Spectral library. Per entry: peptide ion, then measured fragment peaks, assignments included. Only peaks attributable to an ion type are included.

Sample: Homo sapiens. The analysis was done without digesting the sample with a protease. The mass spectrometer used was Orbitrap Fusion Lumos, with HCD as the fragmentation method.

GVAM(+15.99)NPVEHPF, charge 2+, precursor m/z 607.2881
110.071 216 imm(H)
120.081 238 imm(F)
129.102 907 a2
157.097 251 b2
219.079 262 internal-AM(+15.99)
228.134 402 b3
262.085 113 internal-M(+15.99)N
263.139 523 y2
267.109 155 internal-EH
333.122 107 internal-AM(+15.99)N
400.199 164 y3
463.230 334 internal-PVEH
529.244 316 y4
725.363 999 y6
839.403 637 y7
986.442 161 y8
1057.477 224 y9
P(correct): 0.99